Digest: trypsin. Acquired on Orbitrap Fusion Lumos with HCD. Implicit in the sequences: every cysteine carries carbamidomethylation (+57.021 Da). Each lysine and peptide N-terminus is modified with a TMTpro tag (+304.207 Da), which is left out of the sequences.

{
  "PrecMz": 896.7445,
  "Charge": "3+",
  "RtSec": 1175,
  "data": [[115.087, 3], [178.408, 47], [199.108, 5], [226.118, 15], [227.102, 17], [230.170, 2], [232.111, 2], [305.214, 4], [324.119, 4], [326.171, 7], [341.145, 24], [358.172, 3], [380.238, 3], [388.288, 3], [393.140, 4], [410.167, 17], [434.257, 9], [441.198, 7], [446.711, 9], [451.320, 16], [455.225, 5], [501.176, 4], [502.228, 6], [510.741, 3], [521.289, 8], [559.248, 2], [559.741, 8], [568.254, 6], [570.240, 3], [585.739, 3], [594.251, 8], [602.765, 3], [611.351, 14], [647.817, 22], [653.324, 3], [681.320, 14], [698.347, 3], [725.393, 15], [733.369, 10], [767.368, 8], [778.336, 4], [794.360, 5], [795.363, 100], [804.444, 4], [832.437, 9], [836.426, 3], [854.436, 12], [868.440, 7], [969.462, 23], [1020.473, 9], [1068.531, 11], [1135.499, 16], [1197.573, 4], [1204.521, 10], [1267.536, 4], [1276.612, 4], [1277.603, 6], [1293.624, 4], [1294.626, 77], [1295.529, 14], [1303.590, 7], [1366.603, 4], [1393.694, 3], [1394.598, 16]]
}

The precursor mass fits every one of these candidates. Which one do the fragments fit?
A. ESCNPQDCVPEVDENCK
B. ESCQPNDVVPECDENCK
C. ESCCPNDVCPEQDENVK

ESCNPQDCVPEVDENCK, listed as A. How many b and y ions does each candidate match? 18 for A, 10 for B and 4 for C.

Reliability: 0.99
Fragment annotation:
199.11 internal PE-28
226.12 internal PQ
227.10 internal PE
305.21 whole tag
326.17 internal VPE
341.15 internal PQD
434.26 b1
441.20 internal PEVD
451.32 y1
501.18 internal PQDC
521.29 b2
570.24 internal PEVDE
611.35 y2
647.82 y8^2
653.32 a3
681.32 b3
725.39 y3
767.37 a4
778.34 b4-17
795.36 b4
836.43 y4-18
854.44 y4
969.46 y5
1020.47 b6
1068.53 y6
1135.50 b7
1197.57 y7
1267.54 a8
1276.61 y8-18
1277.60 y8-17
1294.63 y8
1295.53 b8
1366.60 a9
1393.69 y9
1394.60 b9